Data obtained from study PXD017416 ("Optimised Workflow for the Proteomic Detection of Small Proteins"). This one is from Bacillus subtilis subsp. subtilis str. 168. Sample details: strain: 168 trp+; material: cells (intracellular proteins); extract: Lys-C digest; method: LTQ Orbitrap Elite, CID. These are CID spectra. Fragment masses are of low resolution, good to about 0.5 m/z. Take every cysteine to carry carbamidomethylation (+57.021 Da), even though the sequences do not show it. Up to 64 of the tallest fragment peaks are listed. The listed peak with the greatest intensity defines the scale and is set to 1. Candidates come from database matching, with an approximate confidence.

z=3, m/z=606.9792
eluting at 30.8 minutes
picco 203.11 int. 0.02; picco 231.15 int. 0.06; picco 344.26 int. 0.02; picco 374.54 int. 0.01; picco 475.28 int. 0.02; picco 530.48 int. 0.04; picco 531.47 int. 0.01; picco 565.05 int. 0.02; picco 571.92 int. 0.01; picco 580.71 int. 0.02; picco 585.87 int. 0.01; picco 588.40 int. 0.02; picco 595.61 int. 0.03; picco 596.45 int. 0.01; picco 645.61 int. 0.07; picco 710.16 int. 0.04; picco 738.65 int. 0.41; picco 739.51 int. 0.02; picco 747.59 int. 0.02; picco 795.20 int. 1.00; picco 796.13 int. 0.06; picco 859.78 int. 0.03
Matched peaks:
y11^2 645.61
y12^2 +E 710.16
y13^2 +G 738.65
y14^2 +I 795.20
b2 +TE 231.15
ID: TEIGEVENAEPYIRAK
Confidence: 99%
Could also be: none
PTMs: none
Share of listed intensity explained: 81%
From protein: Citrate synthase 2 (citZ, P39120)
Location: 230-245
Protein's organism: Bacillus subtilis
Observed mass: 1817.916 Da